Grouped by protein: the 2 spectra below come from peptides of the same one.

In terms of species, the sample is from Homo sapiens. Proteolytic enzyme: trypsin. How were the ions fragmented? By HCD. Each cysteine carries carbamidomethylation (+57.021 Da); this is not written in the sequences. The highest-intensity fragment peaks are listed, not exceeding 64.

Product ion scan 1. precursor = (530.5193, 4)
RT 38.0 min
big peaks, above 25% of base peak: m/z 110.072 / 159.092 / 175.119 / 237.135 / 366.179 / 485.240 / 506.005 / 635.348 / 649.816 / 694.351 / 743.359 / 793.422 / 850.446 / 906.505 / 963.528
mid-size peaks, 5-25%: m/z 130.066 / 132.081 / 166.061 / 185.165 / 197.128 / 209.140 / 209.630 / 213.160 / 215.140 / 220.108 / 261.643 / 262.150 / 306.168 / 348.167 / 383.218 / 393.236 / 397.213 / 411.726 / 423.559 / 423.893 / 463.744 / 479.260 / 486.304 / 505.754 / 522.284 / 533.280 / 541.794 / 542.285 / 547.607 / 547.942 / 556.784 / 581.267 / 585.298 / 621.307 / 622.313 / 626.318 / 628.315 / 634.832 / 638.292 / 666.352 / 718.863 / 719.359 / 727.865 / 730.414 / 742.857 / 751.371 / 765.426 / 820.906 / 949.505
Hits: {"VHELWGEWGQRPPESRR": 0.99}
Interpreted peaks:
- 110.072: H immonium
- 159.092: W immonium
- 175.119: y1
- 209.140: a2
- 209.630: y3^2
- 237.135: b2
- 348.167: b3-H2O
- 366.179: b3
- 423.559: y10^3
- 423.893: y10^3+i
- 479.260: b4
- 505.754: y16^4
- 506.005: y16^4+i
- 533.280: y9-NH3^2
- 541.794: y9^2
- 547.607: y13^3
- 585.298: y14^3
- 626.318: y10-NH3^2
- 628.315: y15^3
- 634.832: y10^2
- 718.863: y12-H2O^2
- 719.359: y12-NH3^2
- 727.865: y12^2
- 820.906: y13^2

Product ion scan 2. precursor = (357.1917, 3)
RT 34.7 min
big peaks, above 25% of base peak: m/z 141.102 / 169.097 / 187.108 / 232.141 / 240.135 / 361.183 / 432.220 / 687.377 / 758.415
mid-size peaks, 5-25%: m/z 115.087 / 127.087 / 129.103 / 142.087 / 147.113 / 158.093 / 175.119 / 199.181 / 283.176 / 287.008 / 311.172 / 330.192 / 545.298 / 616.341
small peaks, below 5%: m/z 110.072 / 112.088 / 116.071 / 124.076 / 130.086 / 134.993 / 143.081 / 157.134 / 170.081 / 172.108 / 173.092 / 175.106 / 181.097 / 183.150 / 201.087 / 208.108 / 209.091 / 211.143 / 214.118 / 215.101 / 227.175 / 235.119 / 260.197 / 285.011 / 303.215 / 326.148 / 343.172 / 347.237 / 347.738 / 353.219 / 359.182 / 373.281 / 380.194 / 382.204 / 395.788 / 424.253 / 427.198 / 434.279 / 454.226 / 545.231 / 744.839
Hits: {"DVPAAALAEGR": 0.99}
Interpreted peaks:
- 112.088: R-NH3 immonium
- 115.087: internal AA-CO
- 141.102: internal PA-CO
- 143.081: internal AA
- 158.093: y1-NH3
- 169.097: internal PA
- 173.092: internal AE-CO
- 175.119: y1
- 181.097: y3^2
- 187.108: a2
- 201.087: internal AE
- 214.118: internal AAA
- 215.101: b2
- 232.141: y2
- 240.135: internal PAA
- 311.172: internal PAAA
- 343.172: y3-H2O
- 361.183: y3
- 424.253: internal PAAAL
- 432.220: y4
- 454.226: b5
- 545.298: y5
- 616.341: y6
- 687.377: y7
- 758.415: y8

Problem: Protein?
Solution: Perilipin-5 (PLIN5, Q00G26).

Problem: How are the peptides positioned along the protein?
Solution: VHELWGEWGQRPPESRR (259-275), DVPAAALAEGR (338-348).

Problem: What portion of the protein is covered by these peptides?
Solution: Coverage 6% (28/463 residues).